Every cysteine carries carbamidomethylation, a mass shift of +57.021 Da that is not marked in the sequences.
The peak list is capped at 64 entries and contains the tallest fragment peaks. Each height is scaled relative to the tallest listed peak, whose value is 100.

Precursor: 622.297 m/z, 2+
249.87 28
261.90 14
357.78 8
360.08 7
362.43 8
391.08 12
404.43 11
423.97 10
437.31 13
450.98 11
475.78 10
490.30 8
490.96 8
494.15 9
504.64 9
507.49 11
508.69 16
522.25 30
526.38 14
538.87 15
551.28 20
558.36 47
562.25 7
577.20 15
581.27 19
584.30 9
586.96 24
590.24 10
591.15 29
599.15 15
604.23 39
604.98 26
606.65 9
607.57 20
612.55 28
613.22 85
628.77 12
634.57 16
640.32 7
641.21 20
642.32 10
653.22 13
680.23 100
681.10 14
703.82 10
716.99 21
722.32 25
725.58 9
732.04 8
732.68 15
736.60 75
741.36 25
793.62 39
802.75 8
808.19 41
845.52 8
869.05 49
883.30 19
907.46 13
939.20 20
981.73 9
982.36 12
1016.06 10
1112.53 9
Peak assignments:
ion	m/z
y2	261.90
y4	490.30
y5	591.15
y6	722.32
y8 2+	508.69
y9 2+	558.36
b5	522.25
b6	653.22
b9	982.36
y7 or b8	869.05
precursor-H2O 2+	613.22
Proposed sequence: GAVM[+15.9949]FMTDLSR [0.99]
Theoretical neutral mass: 1242.5737 Da
Explained intensity: 26%
Backbone bonds with an ion: 6 of 10
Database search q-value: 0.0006
Protein's organism: Trichococcus patagoniensis
Order taken from the database: G1-A2, M4-F5, D8-L9, S10-R11

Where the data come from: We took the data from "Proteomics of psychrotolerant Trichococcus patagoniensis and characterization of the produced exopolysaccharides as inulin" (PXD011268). Sample organism: Trichococcus patagoniensis. Conditions of this sample: strain: DSM 18806T; material: cells; treatment: growth at 30 °C; extract: French press lysate, in-gel tryptic digest; fraction: gel slice d. For digestion, trypsin was used. Note that the data were acquired on LTQ Orbitrap with CID fragmentation. Fragments were measured at unit resolution, so match them within 0.5 m/z.